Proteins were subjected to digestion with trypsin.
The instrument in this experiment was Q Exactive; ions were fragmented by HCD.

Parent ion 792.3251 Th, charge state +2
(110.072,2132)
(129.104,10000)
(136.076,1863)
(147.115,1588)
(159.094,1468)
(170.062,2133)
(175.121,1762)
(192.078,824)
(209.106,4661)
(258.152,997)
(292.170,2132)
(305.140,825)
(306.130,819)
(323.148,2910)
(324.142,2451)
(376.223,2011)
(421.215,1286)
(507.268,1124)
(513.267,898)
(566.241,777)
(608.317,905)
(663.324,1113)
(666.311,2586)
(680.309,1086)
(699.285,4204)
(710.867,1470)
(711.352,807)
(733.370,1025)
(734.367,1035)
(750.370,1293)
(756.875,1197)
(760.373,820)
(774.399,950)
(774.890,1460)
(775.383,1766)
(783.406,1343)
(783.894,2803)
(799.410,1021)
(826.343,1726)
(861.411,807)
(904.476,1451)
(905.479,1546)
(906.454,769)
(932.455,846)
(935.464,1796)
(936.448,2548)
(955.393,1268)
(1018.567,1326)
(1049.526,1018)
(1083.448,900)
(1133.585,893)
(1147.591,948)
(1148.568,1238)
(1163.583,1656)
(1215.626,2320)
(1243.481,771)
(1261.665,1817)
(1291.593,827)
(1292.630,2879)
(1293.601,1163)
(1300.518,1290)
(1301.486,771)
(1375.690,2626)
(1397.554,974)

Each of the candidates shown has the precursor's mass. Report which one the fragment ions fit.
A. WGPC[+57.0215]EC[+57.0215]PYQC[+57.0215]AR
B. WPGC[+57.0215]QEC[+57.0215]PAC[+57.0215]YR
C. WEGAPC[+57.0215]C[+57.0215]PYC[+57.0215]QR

Which one? B, WPGC[+57.0215]QEC[+57.0215]PAC[+57.0215]YR.

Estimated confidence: 0.99
Fragment matches: Y immonium (136.076), W immonium (159.094), y1 (175.121), y5 (666.311), y11^2 (699.285), y6 (826.343), y7 (955.393), y8 (1083.448), y9 (1243.481), y11 (1397.554)